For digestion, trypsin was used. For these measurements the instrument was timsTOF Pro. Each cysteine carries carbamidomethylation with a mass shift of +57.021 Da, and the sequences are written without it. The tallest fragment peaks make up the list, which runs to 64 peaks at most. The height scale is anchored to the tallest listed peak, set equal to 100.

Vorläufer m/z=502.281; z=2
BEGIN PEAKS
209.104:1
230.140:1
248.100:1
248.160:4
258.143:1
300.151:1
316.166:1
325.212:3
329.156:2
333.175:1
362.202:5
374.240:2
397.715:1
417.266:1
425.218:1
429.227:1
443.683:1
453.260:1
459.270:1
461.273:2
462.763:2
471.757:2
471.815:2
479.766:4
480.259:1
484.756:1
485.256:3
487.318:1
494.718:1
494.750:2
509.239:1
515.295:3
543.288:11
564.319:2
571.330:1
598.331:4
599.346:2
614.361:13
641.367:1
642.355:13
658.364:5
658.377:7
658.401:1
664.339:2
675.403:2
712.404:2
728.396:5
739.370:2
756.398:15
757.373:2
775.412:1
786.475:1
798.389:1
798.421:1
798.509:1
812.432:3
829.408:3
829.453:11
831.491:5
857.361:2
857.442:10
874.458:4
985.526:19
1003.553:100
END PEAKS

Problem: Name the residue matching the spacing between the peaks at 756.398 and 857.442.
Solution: That is a gap of 101.044, so it matches threonine (T) (residue mass 101.048).

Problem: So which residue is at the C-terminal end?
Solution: The residue is lysine (K).

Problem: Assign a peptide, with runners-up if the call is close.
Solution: GDRLTVNTK, probability 99%

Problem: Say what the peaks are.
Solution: 1003.553: precursor, 756.398: b7, 642.355: b6, 614.361: a6, 829.453: a8, 543.288: b5, 857.442: b8, 658.377: y6-NH3, 362.202: y3, 248.160: y2, 515.295: a5, 675.403: y6, 461.273: y4, 329.156: b3, 739.370: b7-NH3, 429.227: b8 2+, 425.218: b4-NH3

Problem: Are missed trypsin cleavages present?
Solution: 1 altogether: after R3.

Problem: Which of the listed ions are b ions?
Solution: b3, b5, b6, b7 and b8.

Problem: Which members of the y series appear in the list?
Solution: y2, y3, y4 and y6.